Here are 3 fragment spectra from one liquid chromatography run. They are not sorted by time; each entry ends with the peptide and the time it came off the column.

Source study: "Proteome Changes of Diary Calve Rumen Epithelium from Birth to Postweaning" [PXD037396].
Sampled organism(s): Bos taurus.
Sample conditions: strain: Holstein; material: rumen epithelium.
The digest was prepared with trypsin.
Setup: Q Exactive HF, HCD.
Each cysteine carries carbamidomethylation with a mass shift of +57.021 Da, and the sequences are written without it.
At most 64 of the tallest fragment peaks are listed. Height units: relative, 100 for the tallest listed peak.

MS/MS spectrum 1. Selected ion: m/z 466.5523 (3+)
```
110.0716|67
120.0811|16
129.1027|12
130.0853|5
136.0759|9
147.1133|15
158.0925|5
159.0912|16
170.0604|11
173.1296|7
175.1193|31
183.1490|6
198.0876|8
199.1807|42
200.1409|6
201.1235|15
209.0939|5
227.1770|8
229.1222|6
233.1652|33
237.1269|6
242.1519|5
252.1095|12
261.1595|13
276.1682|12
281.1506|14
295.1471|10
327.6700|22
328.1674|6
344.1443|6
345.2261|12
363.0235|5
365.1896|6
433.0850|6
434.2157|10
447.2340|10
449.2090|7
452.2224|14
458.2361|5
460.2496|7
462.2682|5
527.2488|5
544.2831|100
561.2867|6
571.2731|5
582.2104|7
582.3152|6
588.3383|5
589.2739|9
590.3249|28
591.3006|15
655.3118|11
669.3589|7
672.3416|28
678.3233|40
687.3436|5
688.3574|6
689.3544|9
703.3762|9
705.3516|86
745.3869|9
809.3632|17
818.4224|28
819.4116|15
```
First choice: HNISHMSMDVAR
Confidence: firm, 99%
Peak assignments: immonium H at 110.0716 | y(1)-17 at 158.0925 | y(1) at 175.1193 | b(2) at 252.1095 | b(5)^2+ at 295.1471 | y(3) at 345.2261 | b(3) at 365.1896 | b(4)-18 at 434.2157 | b(4) at 452.2224 | y(4) at 460.2496 | a(5) at 561.2867 | b(5)-18 at 571.2731 | b(5) at 589.2739 | y(5) at 591.3006 | y(6) at 678.3233 | y(7) at 809.3632
Eluted at 14.2 min

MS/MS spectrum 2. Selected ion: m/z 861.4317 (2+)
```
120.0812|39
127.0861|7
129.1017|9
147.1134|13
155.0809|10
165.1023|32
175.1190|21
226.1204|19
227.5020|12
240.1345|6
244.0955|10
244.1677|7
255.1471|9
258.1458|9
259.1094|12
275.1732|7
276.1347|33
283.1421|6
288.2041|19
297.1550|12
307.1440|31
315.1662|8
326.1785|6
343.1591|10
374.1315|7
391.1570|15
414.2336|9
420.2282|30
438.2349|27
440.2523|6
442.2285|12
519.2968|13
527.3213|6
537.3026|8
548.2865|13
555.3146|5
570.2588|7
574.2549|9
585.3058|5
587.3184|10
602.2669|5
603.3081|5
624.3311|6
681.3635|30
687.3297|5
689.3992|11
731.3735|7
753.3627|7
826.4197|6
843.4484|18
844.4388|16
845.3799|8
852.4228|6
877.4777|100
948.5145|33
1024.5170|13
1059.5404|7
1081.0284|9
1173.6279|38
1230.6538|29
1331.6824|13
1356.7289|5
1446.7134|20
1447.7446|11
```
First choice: FQDTGPQAPVGSVYQK
Confidence: firm, 99%
Peak assignments: immonium F at 120.0812 | internal GP-28 at 127.0861 | y(1)-18 at 129.1017 | y(1) at 147.1134 | internal GP at 155.0809 | internal PQ at 226.1204 | internal QD at 244.0955 | y(2)-17 at 258.1458 | b(2)-17 at 259.1094 | y(2) at 275.1732 | b(2) at 276.1347 | internal GPQ at 283.1421 | internal PQA at 297.1550 | b(3)-17 at 374.1315 | b(3) at 391.1570 | y(3) at 438.2349 | internal PVGSV at 440.2523 | y(4)-18 at 519.2968 | y(4) at 537.3026 | y(11)^2+ at 587.3184 | y(5) at 624.3311 | y(6) at 681.3635 | b(8) at 845.3799 | precursor-18^2+ at 852.4228 | y(8) at 877.4777 | y(9) at 948.5145 | y(10)-17 at 1059.5404 | y(11) at 1173.6279 | y(12) at 1230.6538 | y(13) at 1331.6824 | y(14) at 1446.7134
Eluted at 26.1 min

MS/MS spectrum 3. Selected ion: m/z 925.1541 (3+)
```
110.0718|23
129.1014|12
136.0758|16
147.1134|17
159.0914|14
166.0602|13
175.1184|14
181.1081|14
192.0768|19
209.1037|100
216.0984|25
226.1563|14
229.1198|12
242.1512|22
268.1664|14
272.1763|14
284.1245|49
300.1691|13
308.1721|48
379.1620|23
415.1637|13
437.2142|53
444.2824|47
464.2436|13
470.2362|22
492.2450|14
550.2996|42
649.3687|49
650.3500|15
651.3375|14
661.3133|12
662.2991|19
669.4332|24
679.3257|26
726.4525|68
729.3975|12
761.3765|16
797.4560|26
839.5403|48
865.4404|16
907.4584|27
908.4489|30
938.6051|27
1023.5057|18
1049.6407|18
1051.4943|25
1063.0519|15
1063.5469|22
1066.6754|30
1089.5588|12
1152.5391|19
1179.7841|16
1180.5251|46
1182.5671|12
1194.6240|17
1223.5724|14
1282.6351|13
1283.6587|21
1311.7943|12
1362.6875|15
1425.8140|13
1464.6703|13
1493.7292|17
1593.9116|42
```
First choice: AHVEIVTDGEEPADMIQVLGPKPSLK
Confidence: firm, 99%
Peak assignments: immonium H at 110.0718 | y(1)-18 at 129.1014 | y(1) at 147.1134 | a(2) at 181.1081 | b(2) at 209.1037 | internal PK at 226.1563 | internal VE at 229.1198 | internal IQ at 242.1512 | internal LGP at 268.1664 | internal PAD at 284.1245 | b(3) at 308.1721 | internal PADM at 415.1637 | b(4) at 437.2142 | y(4) at 444.2824 | b(5) at 550.2996 | b(6) at 649.3687 | y(6) at 669.4332 | y(7) at 726.4525 | y(15)^2+ at 797.4560 | y(8) at 839.5403 | b(8) at 865.4404 | y(9) at 938.6051 | a(10) at 1023.5057 | y(10)-17 at 1049.6407 | b(10) at 1051.4943 | y(20)^2+ at 1063.0519 | y(20)^2+ isotope at 1063.5469 | y(10) at 1066.6754 | y(13) at 1425.8140 | y(15) at 1593.9116
Eluted at 47.0 min